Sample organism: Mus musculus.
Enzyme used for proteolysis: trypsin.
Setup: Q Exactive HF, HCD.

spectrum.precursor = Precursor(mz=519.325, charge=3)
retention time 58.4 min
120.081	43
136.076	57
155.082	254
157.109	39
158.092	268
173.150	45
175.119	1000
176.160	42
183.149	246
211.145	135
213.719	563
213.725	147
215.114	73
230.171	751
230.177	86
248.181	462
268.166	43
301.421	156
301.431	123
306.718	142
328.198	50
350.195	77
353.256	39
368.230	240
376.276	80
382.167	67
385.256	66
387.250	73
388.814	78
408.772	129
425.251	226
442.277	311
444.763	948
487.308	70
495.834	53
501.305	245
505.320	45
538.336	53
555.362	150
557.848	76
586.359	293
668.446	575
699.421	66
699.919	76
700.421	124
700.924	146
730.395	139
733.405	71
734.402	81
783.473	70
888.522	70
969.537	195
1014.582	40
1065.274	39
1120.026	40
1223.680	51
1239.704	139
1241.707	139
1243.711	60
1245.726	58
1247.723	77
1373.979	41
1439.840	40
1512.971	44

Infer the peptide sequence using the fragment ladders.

The precursor has m/z 519.325 and charge 3+, which gives a neutral mass of 1554.953 Da.

y series, C-terminal residue first, counted from water plus a proton (19.018):
y1 175.119: +156.101 = R
y3 385.256: +210.137 = a gap that could be L/I + P
y4 442.277: +57.021 = G
y5 555.362: +113.085 = L/I
y6 668.446: +113.084 = L/I
y7 783.473: +115.027 = D
y(n) 969.537: +186.064 = a gap that could be W, or A + D, or E + G
Last y ion to MH+: 586.42 = K(+229.16) with the terminal +229.16

From these steps alone: (+229.16)-K(+229.16)[186.064 Da]DLLG[210.137 Da]R. L stands for leucine or isoleucine, which have the same mass.

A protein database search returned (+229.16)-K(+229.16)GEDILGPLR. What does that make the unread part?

186.064 Da is GE, whose residues add up to 186.064.
210.137 Da is PL, whose residues add up to 210.137.
Peptide mass: 1554.950 Da (calculated).

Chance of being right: 99%
Peak annotations: 155.082: internal GP, 157.109: y1-H2O, 158.092: y1-NH3, 175.119: y1, 183.149: internal PL-CO, 211.145: internal PL, 230.171: intact tag, 268.166: internal LGP, 368.230: y3-NH3, 385.256: y3, 387.250: b3^2+, 425.251: y4-NH3, 442.277: y4, 444.763: b4^2+, 501.305: b5^2+, 538.336: y5-NH3, 555.362: y5, 557.848: b6^2+, 586.359: b7^2+, 668.446: y6, 783.473: y7, 888.522: b4, 969.537: y9